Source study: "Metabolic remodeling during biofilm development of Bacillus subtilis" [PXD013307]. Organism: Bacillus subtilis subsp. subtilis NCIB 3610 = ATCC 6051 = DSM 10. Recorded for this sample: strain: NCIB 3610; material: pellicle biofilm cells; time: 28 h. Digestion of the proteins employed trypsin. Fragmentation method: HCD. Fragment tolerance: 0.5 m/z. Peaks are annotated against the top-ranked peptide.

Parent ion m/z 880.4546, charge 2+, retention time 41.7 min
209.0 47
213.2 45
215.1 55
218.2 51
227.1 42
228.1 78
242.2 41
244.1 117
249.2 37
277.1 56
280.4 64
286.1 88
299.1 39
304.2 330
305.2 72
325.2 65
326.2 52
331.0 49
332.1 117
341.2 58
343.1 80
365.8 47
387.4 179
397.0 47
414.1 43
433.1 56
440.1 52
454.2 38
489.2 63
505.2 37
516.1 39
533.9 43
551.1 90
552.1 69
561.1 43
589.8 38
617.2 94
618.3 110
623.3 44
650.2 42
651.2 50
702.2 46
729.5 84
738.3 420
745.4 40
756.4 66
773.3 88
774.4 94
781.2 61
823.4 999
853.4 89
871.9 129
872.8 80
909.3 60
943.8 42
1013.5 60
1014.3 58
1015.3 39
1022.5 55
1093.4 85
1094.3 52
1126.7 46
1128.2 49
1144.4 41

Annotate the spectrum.
b3 286.1 | y2 304.2 | y3 433.1 | b5 454.2 | b6 or y5 617.2 | y13++ 738.3 | y6 773.3 | y15++ 823.4 | y9-NH3 1013.5

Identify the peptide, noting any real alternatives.
  DGIPAYLAADRLAEER (99%)

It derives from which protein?
Leucine dehydrogenase (yqiT, P54531), residues 327 to 342.

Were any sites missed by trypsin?
n = 1; after R11.